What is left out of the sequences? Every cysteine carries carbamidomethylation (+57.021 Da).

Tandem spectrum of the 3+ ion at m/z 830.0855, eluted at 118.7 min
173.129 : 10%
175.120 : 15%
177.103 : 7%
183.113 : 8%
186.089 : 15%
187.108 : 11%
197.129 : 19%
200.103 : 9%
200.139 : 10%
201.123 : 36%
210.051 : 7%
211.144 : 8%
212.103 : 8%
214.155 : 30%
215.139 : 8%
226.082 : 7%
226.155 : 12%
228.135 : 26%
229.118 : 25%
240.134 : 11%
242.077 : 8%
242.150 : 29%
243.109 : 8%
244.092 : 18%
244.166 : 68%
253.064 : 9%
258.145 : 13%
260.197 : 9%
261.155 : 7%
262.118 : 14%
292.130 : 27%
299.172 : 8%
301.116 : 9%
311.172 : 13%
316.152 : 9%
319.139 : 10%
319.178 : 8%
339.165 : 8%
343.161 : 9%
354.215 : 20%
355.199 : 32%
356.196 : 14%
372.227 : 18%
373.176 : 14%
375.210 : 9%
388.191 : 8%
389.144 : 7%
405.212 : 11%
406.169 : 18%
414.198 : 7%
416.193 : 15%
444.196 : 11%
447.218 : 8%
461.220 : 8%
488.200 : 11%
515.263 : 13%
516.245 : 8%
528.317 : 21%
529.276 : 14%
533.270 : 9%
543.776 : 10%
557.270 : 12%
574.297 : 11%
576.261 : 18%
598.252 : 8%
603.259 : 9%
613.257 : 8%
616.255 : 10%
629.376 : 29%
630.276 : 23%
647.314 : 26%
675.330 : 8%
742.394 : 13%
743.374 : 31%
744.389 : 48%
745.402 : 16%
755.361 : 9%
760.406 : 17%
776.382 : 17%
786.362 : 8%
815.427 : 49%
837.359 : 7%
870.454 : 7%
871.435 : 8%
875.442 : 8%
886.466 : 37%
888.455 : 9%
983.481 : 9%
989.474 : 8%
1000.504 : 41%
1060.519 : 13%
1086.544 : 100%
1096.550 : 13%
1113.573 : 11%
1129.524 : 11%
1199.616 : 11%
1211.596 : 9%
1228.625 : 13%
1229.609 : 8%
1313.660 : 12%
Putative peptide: QIYQNIQDGSLDLNAADTGVQPK 99%
Modifications: none
Monoisotopic mass: 2487.2241 Da
Precursor error: +4.2 ppm
Share of listed intensity explained: 61%
Bond coverage: 17 of 22
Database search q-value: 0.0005
Precursor neutral mass: 2487.235 Da
Peak labels: 244.166 y2, 372.227 y3, 528.317 y5, 744.389 y7, 815.427 y8, 886.466 y9, 1000.504 y10, 1113.573 y11, 1228.625 y12, 743.374 y15^2, 242.150 b2, 405.212 b3, 533.270 b4, 647.314 b5, 760.406 b6, 888.455 b7, 1060.519 b9, 226.155 y2-H2O, 354.215 y3-H2O, 355.199 y3-NH3, 983.481 y10-NH3, 1096.550 y11-NH3, 1211.596 y12-NH3, 388.191 b3-NH3, 515.263 b4-H2O, 516.245 b4-NH3, 630.276 b5-NH3, 742.394 b6-H2O, 870.454 b7-H2O, 871.435 b7-NH3, 1129.524 b10-H2O, 214.155 a2, 173.129 SL-CO internal, 183.113 SL-H2O internal, 186.089 NA internal, 200.139 NI-CO internal, 201.123 SL internal, 228.135 NI internal, 229.118 LD internal, 240.134 GSL-H2O internal, 243.109 QN internal, 244.092 QD internal, 258.145 GSL internal, 292.130 YQ internal, 299.172 LNA internal, 301.116 QDG internal, 316.152 SLD internal, 343.161 DLN internal, 356.196 QNI internal, 406.169 YQN internal, 414.198 IQDG internal

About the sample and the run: Species listed for the study: Caenorhabditis elegans and Homo sapiens. Digestion was done with trypsin. Note that the data were acquired on Q Exactive HF with HCD fragmentation.